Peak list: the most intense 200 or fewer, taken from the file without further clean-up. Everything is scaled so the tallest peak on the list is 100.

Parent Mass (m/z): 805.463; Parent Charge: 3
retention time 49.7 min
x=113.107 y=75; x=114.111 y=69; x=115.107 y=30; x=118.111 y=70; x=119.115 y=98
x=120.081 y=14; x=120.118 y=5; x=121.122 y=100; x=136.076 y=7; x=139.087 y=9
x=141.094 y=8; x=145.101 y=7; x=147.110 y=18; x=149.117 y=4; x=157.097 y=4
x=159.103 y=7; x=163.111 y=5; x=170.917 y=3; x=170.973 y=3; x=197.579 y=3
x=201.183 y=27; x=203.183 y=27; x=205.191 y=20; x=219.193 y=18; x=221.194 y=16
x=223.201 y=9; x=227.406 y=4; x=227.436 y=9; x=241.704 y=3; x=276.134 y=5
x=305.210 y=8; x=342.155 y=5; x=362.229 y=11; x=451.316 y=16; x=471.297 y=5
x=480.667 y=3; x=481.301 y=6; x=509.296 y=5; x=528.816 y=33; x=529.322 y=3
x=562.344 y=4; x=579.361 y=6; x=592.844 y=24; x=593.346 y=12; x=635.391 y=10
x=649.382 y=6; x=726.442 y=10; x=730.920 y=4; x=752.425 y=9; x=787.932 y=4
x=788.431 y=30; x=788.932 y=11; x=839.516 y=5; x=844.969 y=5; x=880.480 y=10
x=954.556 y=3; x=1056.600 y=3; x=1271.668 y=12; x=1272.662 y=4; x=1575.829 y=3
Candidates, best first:
  [+304.2054]-GFK[+304.2054]DQIYDIFQK[+304.2054] [99%]
Elemental formula: C92[13C]21H176N25[15N]3O29; Intensity explained: 69%; Organism: Capra hircus; Precursor neutral mass: 2413.367 Da; Stretches of unproven order: F10-Q11
Annotation:
| m/z | ion |
|---|---|
| 121.122 | tag reporter |
| 119.115 | tag reporter |
| 113.107 | tag reporter |
| 118.111 | tag reporter |
| 114.111 | tag reporter |
| 528.816 | b4++ |
| 788.431 | b8++ |
| 115.107 | tag reporter |
| 592.844 | b5++ |
| 451.316 | y1 |
| 593.346 | b5++ 13C |
| 362.229 | b1 |
| 788.932 | b8++ 13C |
| 726.442 | y3 |
| 305.210 | whole tag |
| 136.076 | imm(Y) |
| 649.382 | b6++ |
| 481.301 | a2 |
| 120.118 | tag reporter |
| 509.296 | b2 |
| 844.969 | b9++ |
| 471.297 | b3++ |
| 839.516 | y4 |
| 730.920 | b7++ |
| 562.344 | y2-NH3 |
| 954.556 | y5 |
| 1575.829 | b8 |
| 529.322 | b4++ 13C |

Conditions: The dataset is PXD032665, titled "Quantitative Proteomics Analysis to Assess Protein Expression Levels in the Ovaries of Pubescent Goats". Organism of origin: Capra hircus. Conditions of this sample: strain: Anhui white goat; material: ovary; itraq mix: prepubertal and pubertal ovaries. The protein sample was treated with trypsin for digestion. The peptides were measured on Q Exactive HF.